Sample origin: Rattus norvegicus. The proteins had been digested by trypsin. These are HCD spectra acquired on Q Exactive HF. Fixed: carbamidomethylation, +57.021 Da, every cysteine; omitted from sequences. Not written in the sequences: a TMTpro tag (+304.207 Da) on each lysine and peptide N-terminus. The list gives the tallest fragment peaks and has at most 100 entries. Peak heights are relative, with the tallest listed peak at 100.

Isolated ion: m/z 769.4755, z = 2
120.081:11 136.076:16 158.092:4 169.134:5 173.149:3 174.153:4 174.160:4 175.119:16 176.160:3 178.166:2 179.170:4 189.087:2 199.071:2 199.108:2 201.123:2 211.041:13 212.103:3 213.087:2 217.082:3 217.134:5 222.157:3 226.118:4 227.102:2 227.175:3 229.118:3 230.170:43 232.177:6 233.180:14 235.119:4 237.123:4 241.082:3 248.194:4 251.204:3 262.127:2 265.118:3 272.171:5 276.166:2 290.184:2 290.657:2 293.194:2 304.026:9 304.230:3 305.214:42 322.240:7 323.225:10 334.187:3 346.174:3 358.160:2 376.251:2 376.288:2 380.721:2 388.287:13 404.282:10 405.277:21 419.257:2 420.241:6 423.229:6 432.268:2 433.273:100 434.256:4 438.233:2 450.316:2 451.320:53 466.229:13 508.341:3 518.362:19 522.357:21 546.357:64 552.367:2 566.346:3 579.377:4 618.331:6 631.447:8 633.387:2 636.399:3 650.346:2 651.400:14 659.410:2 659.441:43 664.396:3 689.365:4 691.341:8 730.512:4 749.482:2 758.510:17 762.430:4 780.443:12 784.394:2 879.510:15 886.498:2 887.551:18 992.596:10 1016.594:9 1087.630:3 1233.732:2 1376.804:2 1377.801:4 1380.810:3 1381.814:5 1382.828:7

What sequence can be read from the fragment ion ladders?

Converting the precursor at m/z 769.4755 (2+) to neutral mass gives 1536.936 Da.

y series read C-terminus first; origin at water plus a proton (19.018):
y1 451.320: +432.302 = K(+304.21)
y2 522.357: +71.037 = A
y3 651.400: +129.043 = E
y4 780.443: +129.043 = E
y5 879.510: +99.067 = V
y6 992.596: +113.086 = L/I
Gap from the last y ion to MH+: 545.35 = possibly L/I + Q, after taking off the terminal +304.21

Stepping through the b ions from the N-terminus, beginning from a proton (1.007):
b1 433.273: +432.266 = Q with the terminal +304.21
b2 546.357: +113.084 = L/I
b3 659.441: +113.084 = L/I
b4 758.510: +99.069 = V
b5 887.551: +129.041 = E
b6 1016.594: +129.043 = E
b7 1087.630: +71.036 = A
Beyond the last b ion, up to the whole peptide (MH+, less water): 432.30 = K(+304.21)

We match the spectrum to QIIVEEAK, calculated mass 1536.937 Da. The mass differences alone cannot distinguish L from I.

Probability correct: 99%
Assignments: b1 at 433.273; b2 at 546.357; y1 at 451.320; b3 at 659.441; intact tag at 305.214; a1 at 405.277; y2 at 522.357; a2 at 518.362; b5 at 887.551; b4 at 758.510; y5 at 879.510; y3 at 651.400; y4 at 780.443; y6 at 992.596; b6 at 1016.594; a3 at 631.447; y4-H2O at 762.430; a4 at 730.512; int. VE at 229.118; int. II at 227.175; b7 at 1087.630; y3-H2O at 633.387; int. VE-CO at 201.123; int. VEE at 358.160